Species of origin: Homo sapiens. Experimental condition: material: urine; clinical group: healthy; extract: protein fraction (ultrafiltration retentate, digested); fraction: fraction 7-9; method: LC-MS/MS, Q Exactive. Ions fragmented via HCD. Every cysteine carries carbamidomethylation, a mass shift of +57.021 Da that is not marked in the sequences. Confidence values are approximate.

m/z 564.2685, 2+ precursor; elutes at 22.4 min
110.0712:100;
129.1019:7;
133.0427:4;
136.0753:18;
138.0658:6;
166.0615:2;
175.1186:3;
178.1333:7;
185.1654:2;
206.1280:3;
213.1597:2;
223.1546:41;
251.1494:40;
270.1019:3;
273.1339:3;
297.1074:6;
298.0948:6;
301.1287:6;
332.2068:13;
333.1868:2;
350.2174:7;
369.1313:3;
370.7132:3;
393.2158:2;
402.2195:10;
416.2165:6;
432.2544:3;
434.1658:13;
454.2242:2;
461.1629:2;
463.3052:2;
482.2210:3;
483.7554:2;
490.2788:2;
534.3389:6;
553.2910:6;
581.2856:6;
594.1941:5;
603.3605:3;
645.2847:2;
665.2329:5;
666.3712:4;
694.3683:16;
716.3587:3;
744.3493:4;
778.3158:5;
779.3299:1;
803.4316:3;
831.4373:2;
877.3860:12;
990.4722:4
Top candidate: HLVLACHYD, 99%
Monoisotopic mass: 1126.5230 Da
Precursor error: -0.5 ppm
Protein: Glutaminyl-peptide cyclotransferase (QPCT, Q16769)
Protein positions: 134-142
Taxon: Homo sapiens
Observed mass: 1126.522 Da
Residues whose order the peaks leave open: Y8-D9
Fragment ions: y2 = 297.1074, y3 = 434.1658, y4 = 594.1941, y5 = 665.2329, y6 = 778.3158, y7 = 877.3860, y8 = 990.4722, b2 = 251.1494, b3 = 350.2174, b4 = 463.3052, b5 = 534.3389, b6 = 694.3683, b7²⁺ = 416.2165, b3-H2O = 332.2068, a2 = 223.1546, a6 = 666.3712, internal LV-CO = 185.1654, internal LV = 213.1597, internal CH-CO = 270.1019, internal HY-CO = 273.1339, internal CH = 298.0948, internal HY = 301.1287, internal ACH = 369.1313, imm. H = 110.0712, imm. C(cam) = 133.0427, imm. Y = 136.0753